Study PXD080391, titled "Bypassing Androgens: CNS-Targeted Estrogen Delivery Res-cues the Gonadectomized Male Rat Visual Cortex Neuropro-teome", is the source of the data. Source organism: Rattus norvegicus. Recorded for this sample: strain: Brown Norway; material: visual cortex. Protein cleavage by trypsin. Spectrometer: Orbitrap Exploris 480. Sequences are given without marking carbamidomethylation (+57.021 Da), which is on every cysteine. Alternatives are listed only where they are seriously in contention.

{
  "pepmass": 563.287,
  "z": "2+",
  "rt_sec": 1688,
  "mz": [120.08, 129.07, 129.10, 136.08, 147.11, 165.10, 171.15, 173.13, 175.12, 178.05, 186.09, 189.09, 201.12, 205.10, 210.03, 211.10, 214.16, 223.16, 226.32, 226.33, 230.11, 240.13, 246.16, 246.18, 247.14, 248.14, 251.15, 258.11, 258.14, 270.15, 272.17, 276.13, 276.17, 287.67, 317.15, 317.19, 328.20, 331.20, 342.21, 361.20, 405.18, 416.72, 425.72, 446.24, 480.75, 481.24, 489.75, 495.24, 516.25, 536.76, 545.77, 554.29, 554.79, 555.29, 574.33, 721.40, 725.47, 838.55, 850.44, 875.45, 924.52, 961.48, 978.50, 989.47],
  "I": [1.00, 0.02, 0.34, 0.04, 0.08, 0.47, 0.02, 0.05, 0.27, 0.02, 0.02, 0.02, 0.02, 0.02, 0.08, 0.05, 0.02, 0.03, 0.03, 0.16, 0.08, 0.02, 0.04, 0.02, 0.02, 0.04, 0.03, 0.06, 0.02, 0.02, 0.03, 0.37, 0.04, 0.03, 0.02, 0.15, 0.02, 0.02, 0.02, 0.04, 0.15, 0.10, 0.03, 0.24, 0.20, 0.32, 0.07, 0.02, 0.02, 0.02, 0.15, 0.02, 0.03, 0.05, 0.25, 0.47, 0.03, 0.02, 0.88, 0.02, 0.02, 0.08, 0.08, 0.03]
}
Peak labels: 175.12: y1 +R, 246.16: y2 +A, 317.19: y3 +A, 446.24: y4 +E, 574.33: y5 +K, 287.67: y5++, 721.40: y6 +F, 361.20: y6++, 850.44: y7 +E, 425.72: y7++, 978.50: y8 +Q, 489.75: y8++, 276.13: b2 +FQ, 405.18: b3 +E, 416.72: y7-H2O++, 961.48: y8-NH3, 480.75: y8-H2O++, 481.24: y8-NH3++, 248.14: a2, 554.29: prec-H2O++, 230.11: internal-QE-CO, 240.13: internal-KE-H2O, 258.11: internal-QE, 258.14: internal-KE, 276.17: internal-FK, 120.08: imm(F)
Leading candidate: FQEFKEAAR (99%)
Formula: C51H76N14O15
Calculated mass: 1124.5615 Da
Bonds covered: 8 of 8
Organism: Rattus norvegicus
Observed mass: 1124.559 Da